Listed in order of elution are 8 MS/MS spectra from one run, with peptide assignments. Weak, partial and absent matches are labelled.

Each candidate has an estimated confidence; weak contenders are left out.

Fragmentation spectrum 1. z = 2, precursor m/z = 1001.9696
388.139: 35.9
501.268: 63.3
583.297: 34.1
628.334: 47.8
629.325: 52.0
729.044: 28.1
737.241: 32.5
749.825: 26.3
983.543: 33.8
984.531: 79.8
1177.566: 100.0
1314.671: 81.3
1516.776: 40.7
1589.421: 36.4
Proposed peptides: {"EEEVNSPLSSTAEQPEQK with an M+1 precursor": "55%"}
Precursor neutral mass: 2001.925 Da (M+1 peak)
Annotated peaks: y12 = 1314.671; y4 = 501.268; y5 = 629.325; b3 = 388.139

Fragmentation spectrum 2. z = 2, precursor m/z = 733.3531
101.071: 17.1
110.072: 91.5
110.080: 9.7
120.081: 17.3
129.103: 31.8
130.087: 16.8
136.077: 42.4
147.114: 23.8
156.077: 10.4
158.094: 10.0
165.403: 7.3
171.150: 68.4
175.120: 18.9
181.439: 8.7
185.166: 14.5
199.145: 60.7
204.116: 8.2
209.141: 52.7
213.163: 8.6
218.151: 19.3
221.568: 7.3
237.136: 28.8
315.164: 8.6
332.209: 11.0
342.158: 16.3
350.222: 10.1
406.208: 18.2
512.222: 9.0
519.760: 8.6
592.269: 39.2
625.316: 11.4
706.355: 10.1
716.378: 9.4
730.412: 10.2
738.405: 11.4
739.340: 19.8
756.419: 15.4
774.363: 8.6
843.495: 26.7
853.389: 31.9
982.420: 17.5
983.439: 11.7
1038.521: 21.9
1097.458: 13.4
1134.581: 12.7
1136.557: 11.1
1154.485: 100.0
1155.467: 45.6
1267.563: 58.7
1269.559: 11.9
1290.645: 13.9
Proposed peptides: {"VVIGDENFGEGSSR": "99%"}
Modifications: none; Theoretical neutral mass: 1464.6845 Da; Source protein: Aconitate hydratase, mitochondrial (ACO1, P19414); Residues: 655-668; Precursor neutral mass: 1464.692 Da; Order taken from the database: G9-E10, G11-S13
Annotated peaks: y11 = 1154.485; a2 = 171.150; b2 = 199.145; y12 = 1267.563; y6 = 592.269; y8 = 853.389; y7 = 739.340; y1 = 175.120; y4 = 406.208; y9 = 982.420; Imm-F = 120.081; internal VI-CO = 185.166; y10 = 1097.458; y1-NH3 = 158.094; internal VI = 213.163

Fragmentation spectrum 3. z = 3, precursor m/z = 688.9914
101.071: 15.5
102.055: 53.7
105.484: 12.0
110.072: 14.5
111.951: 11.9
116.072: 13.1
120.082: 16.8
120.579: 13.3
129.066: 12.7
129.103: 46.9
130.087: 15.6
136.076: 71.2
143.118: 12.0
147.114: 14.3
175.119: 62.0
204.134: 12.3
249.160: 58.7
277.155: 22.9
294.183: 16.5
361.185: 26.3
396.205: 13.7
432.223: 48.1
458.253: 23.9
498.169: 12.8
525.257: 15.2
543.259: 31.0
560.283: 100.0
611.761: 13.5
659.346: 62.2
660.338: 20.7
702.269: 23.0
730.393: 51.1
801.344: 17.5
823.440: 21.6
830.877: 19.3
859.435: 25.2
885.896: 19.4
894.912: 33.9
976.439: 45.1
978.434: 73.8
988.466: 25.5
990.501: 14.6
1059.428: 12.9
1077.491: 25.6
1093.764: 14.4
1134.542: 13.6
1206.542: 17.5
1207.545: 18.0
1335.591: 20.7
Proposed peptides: {"IYEGREDDVEEAVQAADR": "99%"}
Modifications: none; Theoretical neutral mass: 2063.9396 Da; Source protein: Potassium-activated aldehyde dehydrogenase, mitochondrial (ALD4, P46367); Residues: 76-93; Precursor neutral mass: 2063.952 Da; Order taken from the database: E3-D8, A16-D17
Annotated peaks: y5 = 560.283; b8 = 978.434; Imm-Y = 136.076; y6 = 659.346; y1 = 175.119; a2 = 249.160; Imm-E = 102.055; y7 = 730.393; y4 = 432.223; y17²⁺ = 976.439; y16²⁺ = 894.912; y5-NH3 = 543.259; y3 = 361.185; b9 = 1077.491; y9 = 988.466; y8 = 859.435; b2 = 277.155; b11 = 1335.591; y16-H2O²⁺ = 885.896; b10+i = 1207.545; b10 = 1206.542; Imm-Q = 101.071

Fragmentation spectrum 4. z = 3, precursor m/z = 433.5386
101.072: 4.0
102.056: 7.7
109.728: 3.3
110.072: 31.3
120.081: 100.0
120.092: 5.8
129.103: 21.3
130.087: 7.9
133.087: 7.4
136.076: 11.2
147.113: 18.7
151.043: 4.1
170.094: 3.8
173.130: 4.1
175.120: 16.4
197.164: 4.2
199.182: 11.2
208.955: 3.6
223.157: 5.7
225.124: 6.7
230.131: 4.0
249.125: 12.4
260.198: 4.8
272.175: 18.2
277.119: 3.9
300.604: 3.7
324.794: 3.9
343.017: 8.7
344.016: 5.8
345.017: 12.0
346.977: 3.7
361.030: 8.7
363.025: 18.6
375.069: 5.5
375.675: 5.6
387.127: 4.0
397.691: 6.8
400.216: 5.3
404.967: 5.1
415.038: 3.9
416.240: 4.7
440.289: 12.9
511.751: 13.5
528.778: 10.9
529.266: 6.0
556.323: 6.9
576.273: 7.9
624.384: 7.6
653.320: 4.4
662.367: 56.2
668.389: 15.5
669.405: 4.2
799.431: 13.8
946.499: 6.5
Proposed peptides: {"FEIDTDANVPR, carrying a sodium ion in place of a proton (+21.982 Da) at an undetermined site": "90%"}
Source protein: ATP synthase subunit gamma, mitochondrial (ATP3, P38077); Residues: 230-240; Precursor neutral mass: 1297.594 Da
Annotated peaks: Imm-F = 120.081; y2 = 272.175; y1 = 175.120; y9²⁺ = 511.751; a2 = 249.125; y10²⁺ = 576.273; Imm-E = 102.056; y5 = 556.323; y7²⁺ = 397.691; b2 = 277.119

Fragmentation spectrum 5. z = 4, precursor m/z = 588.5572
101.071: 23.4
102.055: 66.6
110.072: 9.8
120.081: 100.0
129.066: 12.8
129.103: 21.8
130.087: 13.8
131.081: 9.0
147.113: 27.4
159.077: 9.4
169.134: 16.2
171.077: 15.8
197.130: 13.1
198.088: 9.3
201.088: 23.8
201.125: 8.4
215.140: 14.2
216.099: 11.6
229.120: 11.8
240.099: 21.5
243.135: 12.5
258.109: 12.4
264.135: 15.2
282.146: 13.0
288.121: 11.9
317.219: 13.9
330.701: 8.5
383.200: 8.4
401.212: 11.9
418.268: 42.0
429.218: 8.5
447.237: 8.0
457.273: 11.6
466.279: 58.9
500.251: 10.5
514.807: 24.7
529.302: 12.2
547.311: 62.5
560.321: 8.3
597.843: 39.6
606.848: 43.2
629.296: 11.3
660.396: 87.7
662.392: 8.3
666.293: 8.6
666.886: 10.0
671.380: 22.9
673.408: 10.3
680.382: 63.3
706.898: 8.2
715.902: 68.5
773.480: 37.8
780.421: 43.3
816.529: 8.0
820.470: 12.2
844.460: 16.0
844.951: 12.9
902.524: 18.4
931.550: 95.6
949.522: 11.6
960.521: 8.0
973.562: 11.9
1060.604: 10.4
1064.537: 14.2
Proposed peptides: none found
Precursor neutral mass: 2350.200 Da

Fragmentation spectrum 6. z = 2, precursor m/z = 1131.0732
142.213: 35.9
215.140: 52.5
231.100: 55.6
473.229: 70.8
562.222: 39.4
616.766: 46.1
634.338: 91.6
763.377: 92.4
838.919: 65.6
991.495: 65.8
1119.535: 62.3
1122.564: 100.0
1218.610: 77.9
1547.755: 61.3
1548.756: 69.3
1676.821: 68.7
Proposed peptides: {"ELTEIKDDVVQLDEPQFSR": "90%"}
Modifications: none; Theoretical neutral mass: 2260.1223 Da; Source protein: Mitochondrial import receptor subunit TOM22 (TOM22, P49334); Residues: 3-21; Precursor neutral mass: 2260.132 Da; Order taken from the database: E1-E4, I5-K6, D7-V9, L12-D13, P15-R19
Annotated peaks: precursor-NH3²⁺ = 1122.564; y6 = 763.377; y5 = 634.338; y10 = 1218.610; b4 = 473.229; y13+i = 1548.756; y8 = 991.495; y9 = 1119.535; y13 = 1547.755; internal TE = 231.100; a2 = 215.140

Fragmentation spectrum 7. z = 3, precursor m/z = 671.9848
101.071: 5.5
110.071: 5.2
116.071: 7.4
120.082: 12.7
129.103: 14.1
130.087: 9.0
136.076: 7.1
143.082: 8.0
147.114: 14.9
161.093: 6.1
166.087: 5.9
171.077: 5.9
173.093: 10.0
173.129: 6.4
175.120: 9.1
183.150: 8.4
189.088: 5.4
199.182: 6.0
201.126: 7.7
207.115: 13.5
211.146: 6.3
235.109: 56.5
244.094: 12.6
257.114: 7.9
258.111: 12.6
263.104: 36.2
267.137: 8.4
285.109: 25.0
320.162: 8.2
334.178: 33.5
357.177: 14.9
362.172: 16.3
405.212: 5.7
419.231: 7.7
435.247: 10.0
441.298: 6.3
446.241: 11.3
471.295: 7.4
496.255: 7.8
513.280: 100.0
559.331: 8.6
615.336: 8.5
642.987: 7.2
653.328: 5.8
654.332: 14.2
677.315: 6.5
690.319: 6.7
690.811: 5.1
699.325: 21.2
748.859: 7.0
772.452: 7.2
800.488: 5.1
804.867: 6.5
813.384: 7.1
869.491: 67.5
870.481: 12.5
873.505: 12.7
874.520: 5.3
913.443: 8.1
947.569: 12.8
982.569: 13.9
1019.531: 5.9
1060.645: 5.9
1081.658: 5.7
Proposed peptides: {"STSIEVPPMAESLTEGSLK and a calcium ion in place of two protons (+37.947 Da), position not fixed by the fragments": "40%"}
Precursor neutral mass: 2012.933 Da
Annotated peaks: y13²⁺ = 699.325; y1 = 147.114; y1-H2O = 129.103; b3-H2O = 258.111; y1-NH3 = 130.087; y17²⁺ = 913.443; y15²⁺ = 813.384; y14²⁺ = 748.859; y13-H2O²⁺ = 690.319; y15-NH3²⁺ = 804.867; a2 = 161.093; b2-H2O = 171.077; b2 = 189.088; y13-NH3²⁺ = 690.811

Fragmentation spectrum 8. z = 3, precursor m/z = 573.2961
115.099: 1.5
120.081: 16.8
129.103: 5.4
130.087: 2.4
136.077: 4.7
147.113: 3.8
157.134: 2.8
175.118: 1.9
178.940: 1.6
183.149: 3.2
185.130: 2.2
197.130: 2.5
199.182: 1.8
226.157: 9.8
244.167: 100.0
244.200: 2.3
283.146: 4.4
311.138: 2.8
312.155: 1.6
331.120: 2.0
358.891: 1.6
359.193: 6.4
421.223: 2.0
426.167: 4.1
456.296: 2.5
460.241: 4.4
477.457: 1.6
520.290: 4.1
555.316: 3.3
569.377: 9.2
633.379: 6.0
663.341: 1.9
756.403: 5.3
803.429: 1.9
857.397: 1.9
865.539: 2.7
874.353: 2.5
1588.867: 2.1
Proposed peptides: {"LWDESENPLIVVM(+15.99)R with an M+1 precursor": "90%"}
Modifications: oxidation on M13; Theoretical neutral mass: 1715.8553 Da; Source protein: Mitochondrial import inner membrane translocase subunit TIM44 (TIM44, Q01852); Residues: 242-255; Precursor neutral mass: 1716.866 Da (M+1 peak); Order taken from the database: L1-N7, P8-L9, V12-M13
Annotated peaks: y5-CH4SO = 569.377; y5 = 633.379; y4 = 520.290; b7 = 874.353; y3 = 421.223; y1 = 175.118

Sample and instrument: Source species: Saccharomyces cerevisiae. Enzyme used for proteolysis: trypsin. Method used for fragmentation: HCD.